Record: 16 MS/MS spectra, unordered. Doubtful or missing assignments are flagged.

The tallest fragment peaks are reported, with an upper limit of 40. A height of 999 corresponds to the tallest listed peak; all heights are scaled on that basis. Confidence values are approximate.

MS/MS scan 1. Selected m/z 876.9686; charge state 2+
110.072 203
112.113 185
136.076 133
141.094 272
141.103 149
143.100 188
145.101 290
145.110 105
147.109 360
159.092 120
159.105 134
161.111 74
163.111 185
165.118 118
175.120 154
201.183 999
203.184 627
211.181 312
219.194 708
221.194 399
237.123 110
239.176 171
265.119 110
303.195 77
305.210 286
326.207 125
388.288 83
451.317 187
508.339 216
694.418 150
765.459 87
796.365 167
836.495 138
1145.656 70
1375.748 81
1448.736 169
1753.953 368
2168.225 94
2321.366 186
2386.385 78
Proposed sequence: TYLFK[+304.2054]GSQYWR [moderate]
Labelled peaks: 175.120 [y1], 796.365 [y6], 1375.748 [y8], 265.119 [b2], 237.123 [a2], 136.076 [imm(Y)], 159.092 [imm(W)], 305.210 [tag ion]

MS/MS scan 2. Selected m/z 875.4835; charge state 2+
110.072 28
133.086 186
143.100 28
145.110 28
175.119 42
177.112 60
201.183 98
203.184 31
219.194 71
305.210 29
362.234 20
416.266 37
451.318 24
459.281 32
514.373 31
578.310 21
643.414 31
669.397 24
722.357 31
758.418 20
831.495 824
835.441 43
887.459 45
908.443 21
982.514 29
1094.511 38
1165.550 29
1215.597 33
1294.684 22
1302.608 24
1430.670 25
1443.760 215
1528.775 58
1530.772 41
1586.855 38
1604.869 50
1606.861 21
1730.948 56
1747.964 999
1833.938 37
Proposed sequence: [+304.2054]-GSESGIFTNTK[+304.2054] with an M+1 precursor [strong]
Mods: an iTRAQ 8-plex tag on the N-terminus and an iTRAQ 8-plex tag on K11
Formula: C62[13C]14H125N19[15N]2O25
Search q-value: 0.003
Labelled peaks: 451.318 [y1], 362.234 [b1], 578.310 [b3], 722.357 [b5], 835.441 [b6], 982.514 [b7], 305.210 [tag ion]

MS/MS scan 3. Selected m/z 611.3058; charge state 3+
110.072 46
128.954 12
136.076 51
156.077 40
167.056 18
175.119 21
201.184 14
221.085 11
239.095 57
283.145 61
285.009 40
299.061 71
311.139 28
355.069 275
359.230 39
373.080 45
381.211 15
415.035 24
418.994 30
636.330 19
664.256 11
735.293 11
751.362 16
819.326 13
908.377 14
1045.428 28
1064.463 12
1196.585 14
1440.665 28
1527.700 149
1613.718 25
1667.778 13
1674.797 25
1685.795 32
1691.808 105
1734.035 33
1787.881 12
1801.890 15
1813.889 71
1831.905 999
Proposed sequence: [+304.2054]-SSGSQSSRDVTSSSR [weak]
Labelled peaks: 175.119 [y1], 636.330 [y6], 751.362 [y7], 1440.665 [y14], 1196.585 [b9], 1831.905 [parent]

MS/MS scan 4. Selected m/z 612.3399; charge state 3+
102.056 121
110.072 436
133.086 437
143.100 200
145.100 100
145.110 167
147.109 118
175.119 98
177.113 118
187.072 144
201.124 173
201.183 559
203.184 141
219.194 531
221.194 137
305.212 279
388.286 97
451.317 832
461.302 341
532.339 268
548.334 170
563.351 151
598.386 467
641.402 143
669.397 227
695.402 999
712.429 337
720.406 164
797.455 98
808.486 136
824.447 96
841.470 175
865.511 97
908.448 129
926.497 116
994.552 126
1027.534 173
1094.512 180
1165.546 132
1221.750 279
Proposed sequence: FK[+304.2054]DLGEENFK[+304.2054] [very strong]
Mods: an iTRAQ 8-plex tag on K2 and an iTRAQ 8-plex tag on K10
Formula: C70[13C]14H131N19[15N]2O24
Precursor mass error: -5.9 ppm
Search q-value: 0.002
Labelled peaks: 451.317 [y1], 598.386 [y2], 712.429 [y3], 841.470 [y4], 1027.534 [y6], 695.402 [b3], 808.486 [b4], 865.511 [b5], 994.552 [b6], 824.447 [y4-NH3], 563.351 [b2-NH3], 102.056 [imm(E)], 305.212 [tag ion]

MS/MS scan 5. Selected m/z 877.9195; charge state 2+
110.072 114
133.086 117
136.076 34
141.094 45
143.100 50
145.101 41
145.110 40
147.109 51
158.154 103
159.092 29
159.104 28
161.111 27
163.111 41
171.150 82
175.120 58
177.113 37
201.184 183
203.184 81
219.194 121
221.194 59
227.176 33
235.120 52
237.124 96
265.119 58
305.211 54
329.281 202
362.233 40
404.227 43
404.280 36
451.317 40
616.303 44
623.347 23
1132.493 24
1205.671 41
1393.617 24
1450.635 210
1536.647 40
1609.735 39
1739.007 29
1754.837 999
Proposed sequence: [+304.2054]-GGGFSSGGFSGGSFSR [weak]
Labelled peaks: 175.120 [y1], 1393.617 [y15], 362.233 [b1], 623.347 [b4], 1754.837 [parent], 305.211 [tag ion]

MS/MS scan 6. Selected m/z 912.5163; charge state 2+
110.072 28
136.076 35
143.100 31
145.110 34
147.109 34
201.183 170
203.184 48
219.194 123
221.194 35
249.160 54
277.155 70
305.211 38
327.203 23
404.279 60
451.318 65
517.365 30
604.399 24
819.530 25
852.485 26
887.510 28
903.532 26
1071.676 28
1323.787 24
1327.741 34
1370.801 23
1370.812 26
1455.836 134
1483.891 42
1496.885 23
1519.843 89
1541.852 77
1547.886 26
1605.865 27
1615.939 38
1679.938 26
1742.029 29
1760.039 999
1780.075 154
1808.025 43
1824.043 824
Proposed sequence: IYISGM[+15.9949]APRPSLAK[+304.2054] [weak]
Labelled peaks: 451.318 [y1], 819.530 [y5], 1547.886 [y12], 277.155 [b2], 1370.801 [y11-CH4SO], 1483.891 [y12-CH4SO], 249.160 [a2], 903.532 [parent-H2O^2+], 1824.043 [parent], 136.076 [imm(Y)], 305.211 [tag ion]

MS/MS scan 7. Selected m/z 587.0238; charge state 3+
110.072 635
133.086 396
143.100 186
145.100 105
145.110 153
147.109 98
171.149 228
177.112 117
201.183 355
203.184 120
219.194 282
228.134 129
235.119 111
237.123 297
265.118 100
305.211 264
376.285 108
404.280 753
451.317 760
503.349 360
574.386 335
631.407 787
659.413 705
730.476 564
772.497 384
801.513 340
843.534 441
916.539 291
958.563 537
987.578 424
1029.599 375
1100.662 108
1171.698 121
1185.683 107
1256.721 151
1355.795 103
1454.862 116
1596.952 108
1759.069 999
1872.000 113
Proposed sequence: [+304.2054]-VVAGVAN[+0.9840]ALAHK[+304.2054] [very strong]
Mods: an iTRAQ 8-plex tag on the N-terminus, deamidation on N7 and an iTRAQ 8-plex tag on K12
Formula: C65[13C]14H135N21[15N]2O21
Precursor mass error: -6.7 ppm
Labelled peaks: 451.317 [y1], 659.413 [y3], 772.497 [y4], 843.534 [y5], 958.563 [y6], 1029.599 [y7], 1185.683 [y9], 1256.721 [y10], 1355.795 [y11], 404.280 [b1], 503.349 [b2], 574.386 [b3], 631.407 [b4], 730.476 [b5], 801.513 [b6], 916.539 [b7], 987.578 [b8], 1100.662 [b9], 1171.698 [b10], 376.285 [a1], 1759.069 [parent], 228.134 [internal VAG], 110.072 [imm(H)], 305.211 [tag ion]

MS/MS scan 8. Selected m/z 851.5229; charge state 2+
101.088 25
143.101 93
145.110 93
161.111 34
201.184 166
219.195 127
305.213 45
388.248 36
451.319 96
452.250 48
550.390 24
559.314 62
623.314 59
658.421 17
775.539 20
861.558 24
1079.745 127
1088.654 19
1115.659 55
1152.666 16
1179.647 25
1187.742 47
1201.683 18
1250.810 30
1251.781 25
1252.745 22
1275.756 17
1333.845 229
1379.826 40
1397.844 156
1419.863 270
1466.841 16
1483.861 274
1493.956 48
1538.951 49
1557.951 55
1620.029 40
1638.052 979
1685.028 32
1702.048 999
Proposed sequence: [+304.2054]-M[+15.9949]GNPK[+304.2054]VK[+304.2054] [weak]
Labelled peaks: 451.319 [y1], 550.390 [y2], 1079.745 [y4], 1250.810 [y6], 452.250 [b1], 623.314 [b3], 1152.666 [b5], 559.314 [b3-CH4SO], 1187.742 [b6-CH4SO], 1702.048 [parent], 305.213 [tag ion]

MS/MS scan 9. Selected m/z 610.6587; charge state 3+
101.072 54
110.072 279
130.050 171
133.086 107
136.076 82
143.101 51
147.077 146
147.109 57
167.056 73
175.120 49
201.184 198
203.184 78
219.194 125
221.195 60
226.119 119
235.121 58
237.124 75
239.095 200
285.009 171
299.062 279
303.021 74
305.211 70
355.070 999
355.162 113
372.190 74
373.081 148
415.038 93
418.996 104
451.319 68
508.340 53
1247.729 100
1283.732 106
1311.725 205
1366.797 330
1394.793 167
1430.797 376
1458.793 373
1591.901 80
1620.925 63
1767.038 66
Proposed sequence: MSM[+15.9949]K[+304.2054]IRPFFPQQ [weak]; or M[+15.9949]SMK[+304.2054]IRPFFPQQ [very weak]
Localization is not certain.
Labelled peaks under the best match: 147.077 [y1], 372.190 [y3], 1311.725 [b8], 1458.793 [b9], 130.050 [y1-NH3], 355.162 [y3-NH3], 1247.729 [b8-CH4SO], 1394.793 [b9-CH4SO], 1283.732 [a8], 1430.797 [a9], 101.072 [imm(Q)], 305.211 [tag ion]

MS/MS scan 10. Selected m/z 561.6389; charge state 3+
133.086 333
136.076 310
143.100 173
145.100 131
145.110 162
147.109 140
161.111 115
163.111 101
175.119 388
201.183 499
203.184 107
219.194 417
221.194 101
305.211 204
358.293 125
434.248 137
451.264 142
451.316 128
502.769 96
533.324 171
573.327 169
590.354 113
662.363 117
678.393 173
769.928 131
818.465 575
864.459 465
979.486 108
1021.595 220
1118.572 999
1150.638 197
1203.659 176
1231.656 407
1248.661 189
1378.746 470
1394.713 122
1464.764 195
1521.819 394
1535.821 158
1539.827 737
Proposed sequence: [+304.2054]-ERLDGENIYIR with an M+1 precursor [strong]
Mods: an iTRAQ 8-plex tag on the N-terminus
Formula: C66[13C]7H120N21[15N]O23
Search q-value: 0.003
Labelled peaks: 175.119 [y1], 451.264 [y3], 678.393 [y5], 864.459 [y7], 979.486 [y8], 1248.661 [y10], 434.248 [b1], 590.354 [b2], 818.465 [b4], 502.769 [b6^2+], 1118.572 [b7], 1231.656 [b8], 1394.713 [b9], 573.327 [b2-NH3], 1203.659 [a8], 136.076 [imm(Y)], 305.211 [tag ion]

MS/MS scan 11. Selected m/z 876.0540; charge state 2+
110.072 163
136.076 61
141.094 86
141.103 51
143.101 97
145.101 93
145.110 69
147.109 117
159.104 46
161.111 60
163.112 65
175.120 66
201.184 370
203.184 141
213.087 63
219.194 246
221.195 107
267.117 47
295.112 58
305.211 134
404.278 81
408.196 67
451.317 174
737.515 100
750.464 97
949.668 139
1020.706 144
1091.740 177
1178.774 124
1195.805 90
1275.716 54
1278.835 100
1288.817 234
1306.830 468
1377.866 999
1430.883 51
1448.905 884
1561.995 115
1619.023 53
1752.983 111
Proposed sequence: [+304.2054]-K[+304.2054]LVAASQAALGL with an M+1 precursor [very strong]
Mods: an iTRAQ 8-plex tag on the N-terminus and an iTRAQ 8-plex tag on K1
Formula: C65[13C]14H140N20[15N]2O21
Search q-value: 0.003
Labelled peaks: 737.515 [b1], 949.668 [b3], 1020.706 [b4], 1091.740 [b5], 1178.774 [b6], 1306.830 [b7], 1377.866 [b8], 1448.905 [b9], 1561.995 [b10], 1619.023 [b11], 1288.817 [b7-H2O], 1430.883 [b9-H2O], 1278.835 [a7], 305.211 [tag ion]

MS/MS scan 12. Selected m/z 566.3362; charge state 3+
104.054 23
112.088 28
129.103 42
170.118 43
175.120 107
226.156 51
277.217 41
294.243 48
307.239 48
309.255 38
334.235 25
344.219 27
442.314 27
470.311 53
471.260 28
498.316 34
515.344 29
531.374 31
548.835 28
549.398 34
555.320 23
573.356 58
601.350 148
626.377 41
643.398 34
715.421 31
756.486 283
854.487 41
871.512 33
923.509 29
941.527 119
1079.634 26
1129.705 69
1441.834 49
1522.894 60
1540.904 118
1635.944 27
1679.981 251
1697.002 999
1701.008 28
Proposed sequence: [+304.2054]-LPPAAEPAERALR with an M+2 precursor [weak]
Labelled peaks: 175.120 [y1], 715.421 [y6], 941.527 [y8], 471.260 [y8^2+], 515.344 [b2], 498.316 [y4-NH3], 626.377 [y5-H2O], 923.509 [y8-H2O], 112.088 [imm(R-NH3)]

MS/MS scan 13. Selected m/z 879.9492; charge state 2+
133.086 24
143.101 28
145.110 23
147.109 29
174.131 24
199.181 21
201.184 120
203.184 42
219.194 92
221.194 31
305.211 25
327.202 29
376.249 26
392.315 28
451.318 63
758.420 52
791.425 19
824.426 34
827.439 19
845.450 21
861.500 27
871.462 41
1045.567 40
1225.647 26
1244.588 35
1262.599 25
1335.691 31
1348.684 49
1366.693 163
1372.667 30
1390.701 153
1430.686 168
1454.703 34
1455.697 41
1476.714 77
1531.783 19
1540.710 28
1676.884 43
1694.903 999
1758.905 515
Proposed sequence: ILNEM[+15.9949]RDQYEK[+304.2054] [weak]
Labelled peaks: 451.318 [y1], 1225.647 [y7-CH4SO], 824.426 [b7-CH4SO], 1244.588 [b10-CH4SO], 199.181 [a2], 1758.905 [parent], 305.211 [tag ion]

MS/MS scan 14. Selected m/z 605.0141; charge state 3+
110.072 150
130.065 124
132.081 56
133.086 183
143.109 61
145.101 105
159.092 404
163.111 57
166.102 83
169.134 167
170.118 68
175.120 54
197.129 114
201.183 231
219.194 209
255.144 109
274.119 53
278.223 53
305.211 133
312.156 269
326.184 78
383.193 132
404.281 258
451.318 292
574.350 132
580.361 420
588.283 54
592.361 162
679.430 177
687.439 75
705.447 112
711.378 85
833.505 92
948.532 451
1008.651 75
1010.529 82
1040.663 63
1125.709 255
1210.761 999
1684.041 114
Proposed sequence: [+304.2054]-VTSIQDWVQ[+0.9840]K[+304.2054] [very strong]
Mods: an iTRAQ 8-plex tag on the N-terminus, deamidation on Q9 and an iTRAQ 8-plex tag on K10
Formula: C68[13C]14H133N19[15N]2O24
Precursor mass error: -2.1 ppm
Labelled peaks: 451.318 [y1], 580.361 [y2], 679.430 [y3], 404.281 [b1], 592.361 [b3], 705.447 [b4], 833.505 [b5], 948.532 [b6], 574.350 [b3-H2O], 687.439 [b4-H2O], 159.092 [imm(W)], 305.211 [tag ion]

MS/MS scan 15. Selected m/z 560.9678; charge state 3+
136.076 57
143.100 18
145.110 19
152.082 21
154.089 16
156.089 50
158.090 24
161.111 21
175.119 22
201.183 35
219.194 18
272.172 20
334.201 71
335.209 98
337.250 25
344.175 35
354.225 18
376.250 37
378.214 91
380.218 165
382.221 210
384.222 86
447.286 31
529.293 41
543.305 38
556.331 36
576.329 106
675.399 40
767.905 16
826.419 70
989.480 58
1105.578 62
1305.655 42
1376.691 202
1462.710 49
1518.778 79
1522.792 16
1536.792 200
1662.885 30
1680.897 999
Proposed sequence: [+304.2054]-AAEVYGTERQPR [very strong]
Mods: an iTRAQ 8-plex tag on the N-terminus
Formula: C65[13C]7H117N22[15N]O23
Precursor mass error: -4.9 ppm
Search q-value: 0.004
Labelled peaks: 175.119 [y1], 272.172 [y2], 556.331 [y4], 1105.578 [y9], 1305.655 [y11], 376.250 [b1], 447.286 [b2], 576.329 [b3], 675.399 [b4], 158.090 [y1-NH3], 382.221 [y3-H2O], 826.419 [y7-NH3], 989.480 [y8-NH3], 1680.897 [parent], 136.076 [imm(Y)]

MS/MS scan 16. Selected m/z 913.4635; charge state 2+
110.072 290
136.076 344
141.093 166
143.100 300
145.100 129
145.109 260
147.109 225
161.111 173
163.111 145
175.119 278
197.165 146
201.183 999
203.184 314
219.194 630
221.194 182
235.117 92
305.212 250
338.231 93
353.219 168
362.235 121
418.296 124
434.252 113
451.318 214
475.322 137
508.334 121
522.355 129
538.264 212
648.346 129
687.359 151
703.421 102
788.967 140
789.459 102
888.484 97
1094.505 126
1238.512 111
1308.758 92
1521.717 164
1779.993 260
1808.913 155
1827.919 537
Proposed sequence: [+304.2054]-GLIDEVNQDFTN[+0.9840]R [moderate]
Labelled peaks: 175.119 [y1], 538.264 [y4], 1238.512 [y10], 362.235 [b1], 475.322 [b2], 703.421 [b4], 305.212 [tag ion]

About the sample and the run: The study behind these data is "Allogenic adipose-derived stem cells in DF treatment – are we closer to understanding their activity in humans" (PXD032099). The material is from Homo sapiens. The enzyme used for digestion was trypsin. These spectra were measured on Q Exactive. These are deconvoluted peaks, so an ion of higher charge, the precursor included, can appear at its 1+ m/z.